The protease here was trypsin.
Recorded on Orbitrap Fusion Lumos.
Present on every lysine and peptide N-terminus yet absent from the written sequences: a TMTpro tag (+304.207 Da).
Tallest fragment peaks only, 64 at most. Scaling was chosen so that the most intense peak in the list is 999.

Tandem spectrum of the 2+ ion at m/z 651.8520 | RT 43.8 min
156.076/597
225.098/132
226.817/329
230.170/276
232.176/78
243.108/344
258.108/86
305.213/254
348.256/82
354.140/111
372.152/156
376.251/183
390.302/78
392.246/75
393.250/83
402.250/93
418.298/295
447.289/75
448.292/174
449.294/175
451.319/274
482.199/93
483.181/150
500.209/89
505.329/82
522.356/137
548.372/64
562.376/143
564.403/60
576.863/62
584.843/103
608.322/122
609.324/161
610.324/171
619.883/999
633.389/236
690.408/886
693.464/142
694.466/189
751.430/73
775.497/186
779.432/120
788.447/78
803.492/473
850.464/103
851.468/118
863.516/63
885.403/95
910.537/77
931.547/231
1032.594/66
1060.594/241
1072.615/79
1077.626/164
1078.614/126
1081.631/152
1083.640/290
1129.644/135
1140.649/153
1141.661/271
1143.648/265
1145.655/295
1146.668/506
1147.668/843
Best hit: ISGAGIQESH (0.99)
Molecular formula: C49[13C]7H92N14[15N]2O19
Error: -0.4 ppm
Bonds covered: 8 of 9
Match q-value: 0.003
Precursor neutral mass: 1301.689 Da
Order not fixed by the main ion series: G3-A4
Fragment ions:
- y(1), 156.076
- y(2)-18, 225.098
- y(2), 243.108
- cleaved tag, 305.213
- y(3)-18, 354.140
- y(3), 372.152
- a(1), 390.302
- b(1), 418.298
- y(4)-18, 482.199
- y(4)-17, 483.181
- y(4), 500.209
- b(2), 505.329
- b(4), 633.389
- b(5), 690.408
- a(6), 775.497
- b(6), 803.492
- y(9), 885.403
- b(7), 931.547
- a(8), 1032.594
- b(8), 1060.594